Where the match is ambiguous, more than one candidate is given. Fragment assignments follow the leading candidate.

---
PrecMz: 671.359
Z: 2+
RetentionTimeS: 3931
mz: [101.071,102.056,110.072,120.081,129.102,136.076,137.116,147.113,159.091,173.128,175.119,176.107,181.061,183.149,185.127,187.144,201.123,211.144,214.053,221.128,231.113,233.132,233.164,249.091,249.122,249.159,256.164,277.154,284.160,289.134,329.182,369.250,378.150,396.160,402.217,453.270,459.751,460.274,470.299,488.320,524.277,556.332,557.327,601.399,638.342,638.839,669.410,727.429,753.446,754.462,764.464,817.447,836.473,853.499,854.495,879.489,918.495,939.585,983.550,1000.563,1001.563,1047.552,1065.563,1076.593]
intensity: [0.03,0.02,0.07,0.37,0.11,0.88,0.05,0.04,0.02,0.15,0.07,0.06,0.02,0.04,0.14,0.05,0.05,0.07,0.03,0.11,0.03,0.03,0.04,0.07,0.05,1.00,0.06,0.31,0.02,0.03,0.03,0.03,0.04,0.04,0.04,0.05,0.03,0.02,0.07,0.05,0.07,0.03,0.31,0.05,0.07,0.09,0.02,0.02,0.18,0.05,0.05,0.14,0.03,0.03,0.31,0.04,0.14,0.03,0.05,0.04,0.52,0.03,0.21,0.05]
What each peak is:
185.13 → y1+
256.16 → y2+
369.25 → y3+
470.30 → y4+
557.33 → y5+
817.45 → y7+
918.50 → y8+
459.75 → y8++
1065.56 → y9+
277.15 → b2+
453.27 → y4-NH3+
753.45 → y7-CH4SO+
854.50 → y8-CH4SO+
1001.56 → y9-CH4SO+
1047.55 → y9-H2O+
524.28 → y9-H2O++
249.16 → a2+
173.13 → int(LS-CO)
201.12 → int(LS)
221.13 → int(FT-CO)
231.11 → int(FT-H2O)
249.09 → int(TM[Oxidation])
249.12 → int(FT)
378.15 → int(FTM[Oxidation]-H2O)
396.16 → int(FTM[Oxidation])
120.08 → immonium F
136.08 → immonium Y
Proposed peptides: {"YIFTM[Oxidation]LSTLAR[Label:13C(6)15N(4)]": 0.99}
Mods: oxidation on M5 and a heavy SILAC label on R11 | Elemental formula: C55[13C]6H98N10[15N]4O17S | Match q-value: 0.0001 | Protein's organism: Homo sapiens | Precursor neutral mass: 1340.703 Da

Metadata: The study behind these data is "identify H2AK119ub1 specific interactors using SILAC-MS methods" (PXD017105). Derived from Homo sapiens. Recorded for this sample: strain: HEK293T; material: nuclear extract pull-down; extract: mononucleosome pull-down, in-gel digest; bait: H2AK119ub1 mononucleosome and unmodified H2A mononucleosome mixed. Proteolysis: trypsin. Mass spectrometer: Q Exactive. Fragmentation method: HCD.